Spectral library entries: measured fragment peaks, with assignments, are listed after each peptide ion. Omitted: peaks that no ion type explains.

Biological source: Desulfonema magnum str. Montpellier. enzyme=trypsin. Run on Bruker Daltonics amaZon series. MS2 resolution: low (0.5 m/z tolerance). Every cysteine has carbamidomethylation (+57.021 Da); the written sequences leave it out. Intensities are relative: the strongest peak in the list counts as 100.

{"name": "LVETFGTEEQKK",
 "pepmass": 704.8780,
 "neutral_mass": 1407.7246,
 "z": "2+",
 "ms2": {"275.25": [4.7, "y2"],"342.35": [5.1, "b3"],"403.29": [6.8, "y3"],"443.13": [5.7, "b4"],"515.24": [7.2, "y4-NH3"],"532.34": [9.6, "y4"],"534.31": [6.3, "y9++"],"572.23": [29.7, "b5-H2O"],"590.25": [21.4, "b5"],"648.20": [26.7, "y11++"],"661.33": [9.5, "y5"],"696.27": [80.1, "parent-H2O++"],"762.42": [11.4, "y6"],"819.46": [37.1, "y7"],"859.50": [9.0, "b8-H2O"],"877.60": [5.8, "b8"],"966.69": [7.1, "y8"],"1006.63": [7.4, "b9"],"1067.75": [8.8, "y9"],"1116.66": [4.6, "b10-H2O"],"1196.51": [100.0, "y10"]}}
How sure: almost certain

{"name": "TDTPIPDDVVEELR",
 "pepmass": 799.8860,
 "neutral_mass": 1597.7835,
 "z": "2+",
 "ms2": {"288.17": [7.7, "y2"],"318.12": [11.9, "b3"],"510.25": [16.7, "b5-H2O"],"528.25": [33.8, "b5"],"641.32": [43.9, "y11++"],"645.23": [4.8, "y5"],"691.87": [35.0, "y12++"],"744.53": [10.6, "y6"],"791.28": [100.0, "parent-H2O++"],"859.47": [4.3, "y7"],"954.46": [4.4, "b9"],"1071.68": [73.7, "y9"],"1072.72": [31.9, "y9 isotope"],"1281.76": [12.3, "y11"],"1282.78": [10.7, "y11 isotope"]}}
How sure: almost certain